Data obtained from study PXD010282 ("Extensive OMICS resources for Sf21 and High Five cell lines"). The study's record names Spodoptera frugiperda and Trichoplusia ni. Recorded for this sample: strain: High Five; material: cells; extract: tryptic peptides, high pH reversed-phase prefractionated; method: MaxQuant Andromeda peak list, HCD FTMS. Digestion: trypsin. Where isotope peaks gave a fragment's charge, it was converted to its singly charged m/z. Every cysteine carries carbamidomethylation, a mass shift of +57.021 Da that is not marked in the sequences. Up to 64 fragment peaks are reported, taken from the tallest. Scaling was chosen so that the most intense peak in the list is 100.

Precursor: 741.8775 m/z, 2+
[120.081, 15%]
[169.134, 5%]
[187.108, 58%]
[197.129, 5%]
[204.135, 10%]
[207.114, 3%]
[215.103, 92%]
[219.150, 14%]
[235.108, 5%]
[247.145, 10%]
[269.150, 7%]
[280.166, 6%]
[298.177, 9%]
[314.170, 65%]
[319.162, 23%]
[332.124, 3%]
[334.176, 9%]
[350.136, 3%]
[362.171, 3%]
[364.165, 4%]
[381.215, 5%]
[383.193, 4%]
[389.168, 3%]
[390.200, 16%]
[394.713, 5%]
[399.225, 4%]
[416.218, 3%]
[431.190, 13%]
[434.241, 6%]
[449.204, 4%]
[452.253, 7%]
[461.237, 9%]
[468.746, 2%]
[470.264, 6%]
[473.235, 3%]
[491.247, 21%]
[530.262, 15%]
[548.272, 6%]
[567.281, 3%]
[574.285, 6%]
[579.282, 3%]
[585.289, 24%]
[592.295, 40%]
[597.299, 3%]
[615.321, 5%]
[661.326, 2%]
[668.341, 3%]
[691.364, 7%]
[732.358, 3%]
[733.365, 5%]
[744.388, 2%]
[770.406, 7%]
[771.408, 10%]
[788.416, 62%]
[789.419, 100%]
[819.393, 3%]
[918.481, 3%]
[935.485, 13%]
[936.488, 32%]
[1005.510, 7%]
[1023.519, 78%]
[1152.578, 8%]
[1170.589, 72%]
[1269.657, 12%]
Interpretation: DVVFSFPVTTAN[Deamidated]GK
Confidence: near certain
Theoretical neutral mass: 1481.7402 Da; Bond coverage: 11 of 13; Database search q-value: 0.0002
Annotation:
[120.081, 15%] immonium F
[169.134, 5%] PV-CO internal
[187.108, 58%] a2
[197.129, 5%] PV internal
[204.135, 10%] y2
[207.114, 3%] FS-CO internal
[215.103, 92%] b2
[219.150, 14%] VF-CO internal
[235.108, 5%] FS internal
[247.145, 10%] VF internal
[269.150, 7%] ?
[280.166, 6%] PVT-H2O internal
[298.177, 9%] PVT internal
[314.170, 65%] b3
[319.162, 23%] y3
[332.124, 3%] ?
[334.176, 9%] VFS internal
[350.136, 3%] ?
[362.171, 3%] ?
[364.165, 4%] ?
[381.215, 5%] ?
[383.193, 4%] ?
[389.168, 3%] TTAN[Deamidated] internal
[390.200, 16%] y4
[394.713, 5%] y8²⁺
[399.225, 4%] PVTT internal
[416.218, 3%] ?
[431.190, 13%] ?
[434.241, 6%] ?
[449.204, 4%] ?
[452.253, 7%] ?
[461.237, 9%] b4
[468.746, 2%] ?
[470.264, 6%] PVTTA internal
[473.235, 3%] y5-H2O
[491.247, 21%] y5
[530.262, 15%] b5-H2O
[548.272, 6%] b5
[567.281, 3%] ?
[574.285, 6%] y6-H2O
[579.282, 3%] ?
[585.289, 24%] PVTTAN[Deamidated] internal
[592.295, 40%] y6
[597.299, 3%] ?
[615.321, 5%] ?
[661.326, 2%] ?
[668.341, 3%] ?
[691.364, 7%] y7
[732.358, 3%] ?
[733.365, 5%] p-NH3²⁺
[744.388, 2%] ?
[770.406, 7%] y8-H2O
[771.408, 10%] ?
[788.416, 62%] y8
[789.419, 100%] ?
[819.393, 3%] ?
[918.481, 3%] ?
[935.485, 13%] y9
[936.488, 32%] ?
[1005.510, 7%] ?
[1023.519, 78%] ?
[1152.578, 8%] ?
[1170.589, 72%] ?
[1269.657, 12%] ?